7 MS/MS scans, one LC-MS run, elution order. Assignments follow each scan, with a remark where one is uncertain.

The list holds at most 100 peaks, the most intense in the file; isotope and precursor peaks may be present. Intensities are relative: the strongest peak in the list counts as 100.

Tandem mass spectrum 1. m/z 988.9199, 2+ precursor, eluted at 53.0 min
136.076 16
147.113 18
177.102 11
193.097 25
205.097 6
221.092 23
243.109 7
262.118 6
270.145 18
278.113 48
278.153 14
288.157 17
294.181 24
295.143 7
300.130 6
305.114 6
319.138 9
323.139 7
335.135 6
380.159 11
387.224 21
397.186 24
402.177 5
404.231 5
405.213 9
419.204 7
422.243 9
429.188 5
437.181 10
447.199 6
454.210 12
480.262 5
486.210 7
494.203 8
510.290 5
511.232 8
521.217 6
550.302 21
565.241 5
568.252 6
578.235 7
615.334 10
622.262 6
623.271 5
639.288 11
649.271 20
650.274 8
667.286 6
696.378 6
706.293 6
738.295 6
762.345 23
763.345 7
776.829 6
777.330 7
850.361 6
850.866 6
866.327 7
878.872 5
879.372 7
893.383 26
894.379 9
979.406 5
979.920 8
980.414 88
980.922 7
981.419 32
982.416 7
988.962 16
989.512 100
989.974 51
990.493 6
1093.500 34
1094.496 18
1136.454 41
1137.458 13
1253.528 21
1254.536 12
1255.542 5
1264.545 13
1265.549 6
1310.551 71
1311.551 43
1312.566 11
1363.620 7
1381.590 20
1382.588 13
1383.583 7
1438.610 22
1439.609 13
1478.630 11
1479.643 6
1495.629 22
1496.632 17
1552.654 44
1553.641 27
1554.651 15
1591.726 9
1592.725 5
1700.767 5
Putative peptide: GYGFGGGAGC[+57.0215]LSMD[-18.0106]DGAQFK
P(correct): 45%
Lower-ranked matches: GYGFGGGAGC[+57.0215]LSMDD[-18.0106]GAQFK, probability 45%
Fragment assignments (first sequence): 147.113 -> y1 | 294.181 -> y2 | 422.243 -> y3 | 550.302 -> y5 | 762.345 -> y7 | 893.383 -> y8 | 980.414 -> y9 | 1093.500 -> y10 | 1253.528 -> y11 | 1310.551 -> y12 | 1381.590 -> y13 | 1438.610 -> y14 | 1495.629 -> y15 | 1552.654 -> y16 | 776.829 -> y16++ | 850.361 -> y17++ | 878.872 -> y18++ | 221.092 -> b2 | 278.113 -> b3 | 667.286 -> b8 | 404.231 -> y3-H2O | 405.213 -> y3-NH3 | 521.217 -> b6-H2O | 578.235 -> b7-H2O | 649.271 -> b8-H2O | 706.293 -> b9-H2O | 866.327 -> b10-H2O | 979.406 -> b11-H2O | 193.097 -> a2 | 639.288 -> a8 | 979.920 -> precursor-H2O++ | 177.102 -> int GF-CO | 205.097 -> int GF | 243.109 -> int GGGA | 262.118 -> int GFG | 319.138 -> int GFGG | 136.076 -> imm(Y) | 650.274 -> b8-H2O M+1 | 763.345 -> y7 M+1 | 777.330 -> y16++ M+1 | 850.866 -> y17++ M+1 | 879.372 -> y18++ M+1 | 894.379 -> y8 M+1 | 981.419 -> y9 M+1 | 982.416 -> y9 M+2 | 1094.496 -> y10 M+1 | 1254.536 -> y11 M+1 | 1255.542 -> y11 M+2 | 1311.551 -> y12 M+1 | 1382.588 -> y13 M+1 | 1383.583 -> y13 M+2 | 1439.609 -> y14 M+1 | 1496.632 -> y15 M+1

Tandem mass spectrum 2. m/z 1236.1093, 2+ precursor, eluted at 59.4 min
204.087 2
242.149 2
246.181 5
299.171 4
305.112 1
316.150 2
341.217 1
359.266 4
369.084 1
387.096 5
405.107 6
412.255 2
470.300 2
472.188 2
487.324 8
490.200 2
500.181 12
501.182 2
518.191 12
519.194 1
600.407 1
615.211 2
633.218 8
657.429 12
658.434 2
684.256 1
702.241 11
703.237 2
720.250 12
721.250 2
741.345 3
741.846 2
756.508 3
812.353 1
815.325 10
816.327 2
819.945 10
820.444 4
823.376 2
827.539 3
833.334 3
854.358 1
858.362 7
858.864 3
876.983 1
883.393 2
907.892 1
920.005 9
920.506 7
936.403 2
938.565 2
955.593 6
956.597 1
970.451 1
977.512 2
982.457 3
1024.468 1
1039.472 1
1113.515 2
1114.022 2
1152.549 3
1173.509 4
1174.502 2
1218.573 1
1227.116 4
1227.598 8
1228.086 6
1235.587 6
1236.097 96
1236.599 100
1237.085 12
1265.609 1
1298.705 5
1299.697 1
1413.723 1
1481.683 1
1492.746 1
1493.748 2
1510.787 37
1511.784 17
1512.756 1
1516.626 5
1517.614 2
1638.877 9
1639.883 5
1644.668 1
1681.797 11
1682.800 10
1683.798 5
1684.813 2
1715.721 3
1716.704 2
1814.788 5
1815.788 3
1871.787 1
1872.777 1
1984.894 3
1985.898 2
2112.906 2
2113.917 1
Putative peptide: C[+39.9949]SSSLDSIKPDNNDQAVGIQIVK
P(correct): 70%
Fragment assignments: 246.181 -> y2 | 359.266 -> y3 | 487.324 -> y4 | 600.407 -> y5 | 657.429 -> y6 | 756.508 -> y7 | 827.539 -> y8 | 955.593 -> y9 | 1298.705 -> y12 | 1413.723 -> y13 | 1510.787 -> y14 | 1638.877 -> y15 | 819.945 -> y15++ | 920.005 -> y17++ | 977.512 -> y18++ | 405.107 -> b4 | 518.191 -> b5 | 633.218 -> b6 | 720.250 -> b7 | 833.334 -> b8 | 1173.509 -> b11 | 1516.626 -> b14 | 1644.668 -> b15 | 1715.721 -> b16 | 858.362 -> b16++ | 1814.788 -> b17 | 907.892 -> b17++ | 1871.787 -> b18 | 936.403 -> b18++ | 1984.894 -> b19 | 1113.515 -> b21++ | 470.300 -> y4-NH3 | 938.565 -> y9-NH3 | 1493.748 -> y14-NH3 | 387.096 -> b4-H2O | 500.181 -> b5-H2O | 615.211 -> b6-H2O | 702.241 -> b7-H2O | 815.325 -> b8-H2O | 490.200 -> a5 | 1227.116 -> precursor-H2O++ | 1227.598 -> precursor-NH3++ | 242.149 -> int IQ | 299.171 -> int QAV | 316.150 -> int SLD | 341.217 -> int QIV | 412.255 -> int GIQI | 684.256 -> int PDNNDQ | 501.182 -> b5-H2O M+1 | 519.194 -> b5 M+1 | 658.434 -> y6 M+1 | 721.250 -> b7 M+1 | 816.327 -> b8-H2O M+1 | 820.444 -> y15++ M+1 | 858.864 -> b16++ M+1 | 920.506 -> y17++ M+1 | 956.597 -> y9 M+1 | 1114.022 -> b21++ M+1 | 1174.502 -> b11 M+1 | 1511.784 -> y14 M+1 | 1639.883 -> y15 M+1 | 1815.788 -> b17 M+1 | 1872.777 -> b18 M+1 | 1985.898 -> b19 M+1

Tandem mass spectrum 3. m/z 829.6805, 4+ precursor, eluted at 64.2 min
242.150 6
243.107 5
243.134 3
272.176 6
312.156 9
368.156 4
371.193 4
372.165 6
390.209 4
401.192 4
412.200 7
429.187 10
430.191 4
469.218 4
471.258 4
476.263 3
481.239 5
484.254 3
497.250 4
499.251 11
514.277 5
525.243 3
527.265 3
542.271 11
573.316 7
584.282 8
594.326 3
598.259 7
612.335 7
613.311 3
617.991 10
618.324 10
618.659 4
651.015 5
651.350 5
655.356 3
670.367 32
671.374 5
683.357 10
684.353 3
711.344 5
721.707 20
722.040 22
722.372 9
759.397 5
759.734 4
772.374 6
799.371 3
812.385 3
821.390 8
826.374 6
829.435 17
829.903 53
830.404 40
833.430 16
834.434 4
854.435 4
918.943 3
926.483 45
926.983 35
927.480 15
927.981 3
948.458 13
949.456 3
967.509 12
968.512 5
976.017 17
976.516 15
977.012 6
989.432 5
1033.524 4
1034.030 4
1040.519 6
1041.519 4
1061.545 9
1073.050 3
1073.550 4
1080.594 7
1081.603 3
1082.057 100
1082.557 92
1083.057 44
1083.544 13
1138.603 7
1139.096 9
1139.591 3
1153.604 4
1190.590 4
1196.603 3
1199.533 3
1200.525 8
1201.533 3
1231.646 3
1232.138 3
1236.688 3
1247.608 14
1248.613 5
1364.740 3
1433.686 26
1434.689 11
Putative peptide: GALEGALGGQWIPDVPVD[-18.0106]GHGAGVIGGGIVGHGSAR
P(correct): 85%
Theoretical neutral mass: 3314.6909 Da
Bonds covered: 17 of 35
Residues whose order the peaks leave open: G1-L3, G5-A6, G8-Q10, P16-H20, G21-A22, G23-V24, G26-I29, V30-G31, G33-R36
Fragment assignments: 390.209 -> y4 | 527.265 -> y5 | 683.357 -> y7 | 967.509 -> y11 | 484.254 -> y11++ | 1080.594 -> y12 | 1236.688 -> y14 | 1364.740 -> y16 | 926.483 -> y21++ | 617.991 -> y21+++ | 976.017 -> y22++ | 651.015 -> y22+++ | 1033.524 -> y23++ | 1082.057 -> y24++ | 721.707 -> y24+++ | 1138.603 -> y25++ | 759.397 -> y25+++ | 1231.646 -> y26++ | 242.150 -> b3 | 371.193 -> b4 | 499.251 -> b6 | 612.335 -> b7 | 854.435 -> b10 | 1040.519 -> b11 | 1153.604 -> b12 | 1073.050 -> y24-H2O++ | 481.239 -> b6-H2O | 594.326 -> b7-H2O | 471.258 -> a6 | 243.107 -> int GGQ | 243.134 -> int LE | 312.156 -> int PDV | 372.165 -> int GQW | 429.187 -> int GGQW | 430.191 -> int GGQW M+1 | 618.324 -> y21+++ M+1 | 618.659 -> y21+++ M+2 | 651.350 -> y22+++ M+1 | 722.040 -> y24+++ M+1 | 722.372 -> y24+++ M+2 | 759.734 -> y25+++ M+1 | 926.983 -> y21++ M+1 | 927.480 -> y21++ M+2 | 927.981 -> y21++ M+3 | 968.512 -> y11 M+1 | 976.516 -> y22++ M+1 | 977.012 -> y22++ M+2 | 1034.030 -> y23++ M+1 | 1041.519 -> b11 M+1 | 1073.550 -> y24-H2O++ M+1 | 1081.603 -> y12 M+1 | 1082.557 -> y24++ M+1 | 1083.057 -> y24++ M+2 | 1139.096 -> y25++ M+1 | 1139.591 -> y25++ M+2 | 1232.138 -> y26++ M+1

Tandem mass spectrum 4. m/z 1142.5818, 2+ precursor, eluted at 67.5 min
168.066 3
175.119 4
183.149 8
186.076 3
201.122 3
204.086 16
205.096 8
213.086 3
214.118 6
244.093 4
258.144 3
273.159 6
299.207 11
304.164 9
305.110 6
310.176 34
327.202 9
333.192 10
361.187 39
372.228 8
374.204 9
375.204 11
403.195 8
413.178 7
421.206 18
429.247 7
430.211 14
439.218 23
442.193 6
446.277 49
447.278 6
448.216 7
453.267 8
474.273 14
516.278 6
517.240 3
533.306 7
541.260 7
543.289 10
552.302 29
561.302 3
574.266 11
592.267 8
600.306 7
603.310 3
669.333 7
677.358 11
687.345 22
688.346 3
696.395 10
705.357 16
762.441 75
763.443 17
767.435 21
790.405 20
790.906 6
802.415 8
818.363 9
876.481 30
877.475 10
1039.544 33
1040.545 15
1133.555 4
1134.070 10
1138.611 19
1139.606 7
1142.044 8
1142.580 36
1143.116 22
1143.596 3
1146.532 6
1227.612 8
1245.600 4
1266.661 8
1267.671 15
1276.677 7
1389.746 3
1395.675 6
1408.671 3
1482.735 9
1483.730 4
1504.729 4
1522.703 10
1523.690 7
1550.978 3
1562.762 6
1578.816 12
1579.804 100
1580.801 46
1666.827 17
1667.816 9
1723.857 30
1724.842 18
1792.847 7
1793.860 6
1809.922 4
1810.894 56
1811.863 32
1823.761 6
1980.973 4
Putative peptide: FGVGISGSPSQ[+0.9840]QVYNPILEYK
P(correct): 50%
Lower-ranked matches: FGVGISGSPSQQ[+0.9840]VYNPILEYK, probability 45%
Fragment assignments (first sequence): 310.176 -> y2 | 439.218 -> y3 | 552.302 -> y4 | 762.441 -> y6 | 876.481 -> y7 | 1039.544 -> y8 | 1138.611 -> y9 | 1266.661 -> y10 | 1482.735 -> y12 | 1579.804 -> y13 | 790.405 -> y13++ | 1666.827 -> y14 | 1723.857 -> y15 | 1810.894 -> y16 | 1980.973 -> y18 | 205.096 -> b2 | 304.164 -> b3 | 361.187 -> b4 | 474.273 -> b5 | 561.302 -> b6 | 705.357 -> b8 | 802.415 -> b9 | 1146.532 -> b12 | 1245.600 -> b13 | 1408.671 -> b14 | 1522.703 -> b15 | 421.206 -> y3-H2O | 1562.762 -> y13-NH3 | 1792.847 -> y16-H2O | 543.289 -> b6-H2O | 600.306 -> b7-H2O | 687.345 -> b8-H2O | 1227.612 -> b13-H2O | 1504.729 -> b15-H2O | 333.192 -> a4 | 446.277 -> a5 | 533.306 -> a6 | 677.358 -> a8 | 1133.555 -> precursor-H2O++ | 1134.070 -> precursor-NH3++ | 1142.580 -> precursor++ | 201.122 -> int IS | 214.118 -> int GVG | 258.144 -> int GIS | 327.202 -> int GVGI | 442.193 -> int PSQ[+0.9840]Q | 453.267 -> int PILE | 541.260 -> int PSQ[+0.9840]QV | 447.278 -> a5 M+1 | 688.346 -> b8-H2O M+1 | 763.443 -> y6 M+1 | 790.906 -> y13++ M+1 | 1040.545 -> y8 M+1 | 1139.606 -> y9 M+1 | 1483.730 -> y12 M+1 | 1580.801 -> y13 M+1 | 1793.860 -> y16-H2O M+1

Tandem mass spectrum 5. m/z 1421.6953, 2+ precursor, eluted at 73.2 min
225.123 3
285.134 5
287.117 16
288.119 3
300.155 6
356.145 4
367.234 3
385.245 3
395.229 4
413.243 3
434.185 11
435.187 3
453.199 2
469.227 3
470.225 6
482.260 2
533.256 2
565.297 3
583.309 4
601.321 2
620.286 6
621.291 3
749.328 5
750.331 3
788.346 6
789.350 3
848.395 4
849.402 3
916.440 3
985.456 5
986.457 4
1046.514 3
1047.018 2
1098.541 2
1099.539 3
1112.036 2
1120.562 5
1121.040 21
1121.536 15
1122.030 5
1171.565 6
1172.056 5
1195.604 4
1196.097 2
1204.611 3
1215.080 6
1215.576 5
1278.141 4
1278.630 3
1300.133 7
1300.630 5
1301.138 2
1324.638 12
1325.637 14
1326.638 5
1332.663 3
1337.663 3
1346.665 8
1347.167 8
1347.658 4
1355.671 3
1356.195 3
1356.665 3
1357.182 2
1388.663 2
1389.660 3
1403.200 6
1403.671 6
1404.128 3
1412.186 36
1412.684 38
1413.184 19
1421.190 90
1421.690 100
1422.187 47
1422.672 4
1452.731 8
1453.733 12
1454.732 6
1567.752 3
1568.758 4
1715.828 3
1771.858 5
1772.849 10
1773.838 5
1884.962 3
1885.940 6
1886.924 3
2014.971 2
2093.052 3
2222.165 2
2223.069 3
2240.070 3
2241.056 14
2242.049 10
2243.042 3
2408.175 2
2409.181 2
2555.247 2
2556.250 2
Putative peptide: ELGLSTPEELGFDKPELHVESVFHM as its M+2 isotope
P(correct): 99%
Theoretical neutral mass: 2839.3738 Da
Bonds covered: 15 of 24
Residues whose order the peaks leave open: E1-G3, S5-T6, P7-L10, G11-F12, P15-E16, H24-M25
Fragment assignments: 287.117 -> y2 | 434.185 -> y3 | 533.256 -> y4 | 620.286 -> y5 | 749.328 -> y6 | 848.395 -> y7 | 985.456 -> y8 | 1098.541 -> y9 | 1324.638 -> y11 | 1452.731 -> y12 | 1567.752 -> y13 | 1771.858 -> y15 | 2240.070 -> y19 | 300.155 -> b3 | 413.243 -> b4 | 601.321 -> b6 | 1388.663 -> b13 | 2223.069 -> y19-NH3 | 1112.036 -> y19-NH3++ | 225.123 -> b2-H2O | 395.229 -> b4-H2O | 482.260 -> b5-H2O | 583.309 -> b6-H2O | 1195.604 -> b22-NH3++ | 1337.663 -> b24-NH3++ | 385.245 -> a4 | 1412.186 -> precursor-NH3++ | 285.134 -> int FH | 356.145 -> int PEE | 469.227 -> int PEEL | 470.225 -> int DKPE | 288.119 -> y2 M+1 | 435.187 -> y3 M+1 | 621.291 -> y5 M+1 | 750.331 -> y6 M+1 | 849.402 -> y7 M+1 | 986.457 -> y8 M+1 | 1099.539 -> y9 M+1 | 1196.097 -> b22-NH3++ M+1 | 1325.637 -> y11 M+1 | 1326.638 -> y11 M+2 | 1389.660 -> b13 M+1 | 1412.684 -> precursor-NH3++ M+1 | 1413.184 -> precursor-NH3++ M+2 | 1453.733 -> y12 M+1 | 1454.732 -> y12 M+2 | 1568.758 -> y13 M+1 | 1772.849 -> y15 M+1 | 1773.838 -> y15 M+2 | 2241.056 -> y19 M+1 | 2242.049 -> y19 M+2 | 2243.042 -> y19 M+3

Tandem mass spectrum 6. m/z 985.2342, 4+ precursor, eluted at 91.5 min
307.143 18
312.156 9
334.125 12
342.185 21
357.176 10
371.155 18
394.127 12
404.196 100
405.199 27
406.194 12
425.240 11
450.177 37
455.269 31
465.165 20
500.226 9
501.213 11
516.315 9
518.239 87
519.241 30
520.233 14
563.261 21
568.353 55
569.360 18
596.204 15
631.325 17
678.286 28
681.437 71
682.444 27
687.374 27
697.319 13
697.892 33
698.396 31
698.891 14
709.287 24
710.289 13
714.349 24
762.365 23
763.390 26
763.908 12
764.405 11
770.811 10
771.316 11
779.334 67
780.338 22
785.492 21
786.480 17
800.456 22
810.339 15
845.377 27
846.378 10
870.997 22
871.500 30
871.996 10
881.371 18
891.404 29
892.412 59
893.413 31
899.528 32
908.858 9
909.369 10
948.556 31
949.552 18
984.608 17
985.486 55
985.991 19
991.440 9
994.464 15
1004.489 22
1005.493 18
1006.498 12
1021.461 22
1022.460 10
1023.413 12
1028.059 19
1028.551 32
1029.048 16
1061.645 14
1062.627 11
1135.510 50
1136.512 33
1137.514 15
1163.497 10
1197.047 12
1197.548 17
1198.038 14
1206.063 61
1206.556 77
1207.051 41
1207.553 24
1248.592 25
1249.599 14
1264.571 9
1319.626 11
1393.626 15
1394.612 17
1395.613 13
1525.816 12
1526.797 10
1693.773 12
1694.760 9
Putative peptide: IPMILIPSTISNNMPGTDFSLGTDTALNEITDIC[+57.0215]DR as its M+2 isotope
P(correct): 95%
Theoretical neutral mass: 3934.9002 Da
Bonds covered: 15 of 35
Residues whose order the peaks leave open: I1-M3, P7-M14, P15-L21, G22-T25, C34-R36
Fragment assignments: 450.177 -> y3 | 563.261 -> y4 | 678.286 -> y5 | 779.334 -> y6 | 892.412 -> y7 | 1021.461 -> y8 | 1135.510 -> y9 | 1248.592 -> y10 | 1319.626 -> y11 | 1693.773 -> y15 | 1206.063 -> y22++ | 342.185 -> b3 | 455.269 -> b4 | 568.353 -> b5 | 681.437 -> b6 | 1525.816 -> b14 | 1197.047 -> y22-H2O++ | 948.556 -> b9-H2O | 1061.645 -> b10-H2O | 357.176 -> int LNE | 371.155 -> int PGTD | 569.360 -> b5 M+1 | 682.444 -> b6 M+1 | 780.338 -> y6 M+1 | 893.413 -> y7 M+1 | 949.552 -> b9-H2O M+1 | 1022.460 -> y8 M+1 | 1136.512 -> y9 M+1 | 1137.514 -> y9 M+2 | 1197.548 -> y22-H2O++ M+1 | 1206.556 -> y22++ M+1 | 1207.051 -> y22++ M+2 | 1207.553 -> y22++ M+3 | 1249.599 -> y10 M+1

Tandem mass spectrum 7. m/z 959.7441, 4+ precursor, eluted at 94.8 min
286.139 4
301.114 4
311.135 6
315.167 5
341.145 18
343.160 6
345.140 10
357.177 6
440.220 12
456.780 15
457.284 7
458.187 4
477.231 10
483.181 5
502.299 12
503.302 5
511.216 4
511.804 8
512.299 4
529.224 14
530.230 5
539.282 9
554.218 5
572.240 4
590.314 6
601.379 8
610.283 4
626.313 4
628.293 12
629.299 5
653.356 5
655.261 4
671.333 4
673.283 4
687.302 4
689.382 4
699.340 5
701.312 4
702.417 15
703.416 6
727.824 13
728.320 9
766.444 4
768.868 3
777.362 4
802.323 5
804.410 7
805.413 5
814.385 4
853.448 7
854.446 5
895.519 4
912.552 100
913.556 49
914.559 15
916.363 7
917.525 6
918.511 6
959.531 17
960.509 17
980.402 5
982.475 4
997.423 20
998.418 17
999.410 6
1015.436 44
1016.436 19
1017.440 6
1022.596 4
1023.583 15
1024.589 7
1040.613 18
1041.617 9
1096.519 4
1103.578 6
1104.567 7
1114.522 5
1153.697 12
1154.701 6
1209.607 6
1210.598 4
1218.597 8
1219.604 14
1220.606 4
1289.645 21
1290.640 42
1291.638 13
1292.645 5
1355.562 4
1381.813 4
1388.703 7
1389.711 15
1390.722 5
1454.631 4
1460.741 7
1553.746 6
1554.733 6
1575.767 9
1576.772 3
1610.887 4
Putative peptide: EAQGDATENVPENVVSNIENLTQDLLQPLTVNQIK as its M+2 isotope
P(correct): 95%
Theoretical neutral mass: 3832.9331 Da
Bonds covered: 13 of 34
Residues whose order the peaks leave open: E1-A6, P11-N13, V15-Q23, D24-L25, P28-L29, T30-V31, N32-K35
Fragment assignments: 502.299 -> y4 | 702.417 -> y6 | 912.552 -> y8 | 456.780 -> y8++ | 1040.613 -> y9 | 1153.697 -> y10 | 1381.813 -> y12 | 572.240 -> b6 | 673.283 -> b7 | 802.323 -> b8 | 916.363 -> b9 | 1015.436 -> b10 | 1355.562 -> b13 | 1454.631 -> b14 | 895.519 -> y8-NH3 | 1022.596 -> y9-H2O | 1023.583 -> y9-NH3 | 511.804 -> y9-H2O++ | 512.299 -> y9-NH3++ | 311.135 -> b3-H2O | 483.181 -> b5-H2O | 554.218 -> b6-H2O | 655.261 -> b7-H2O | 997.423 -> b10-H2O | 301.114 -> int QGD | 315.167 -> int SNI | 341.145 -> int PEN | 343.160 -> int ENV | 345.140 -> int TEN | 357.177 -> int NIE | 539.282 -> int PENVV | 626.313 -> int PENVVS | 457.284 -> y8++ M+1 | 503.302 -> y4 M+1 | 703.416 -> y6 M+1 | 913.556 -> y8 M+1 | 914.559 -> y8 M+2 | 998.418 -> b10-H2O M+1 | 1016.436 -> b10 M+1 | 1017.440 -> b10 M+2 | 1024.589 -> y9-NH3 M+1 | 1041.617 -> y9 M+1 | 1154.701 -> y10 M+1

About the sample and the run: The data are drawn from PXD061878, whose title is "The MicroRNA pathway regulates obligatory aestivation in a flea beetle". The sample comes from Psylliodes chrysocephalus. Recorded for this sample: material: whole body, adult females (pool of 4). Proteolysis was carried out with trypsin. Acquisition: HCD on Q Exactive.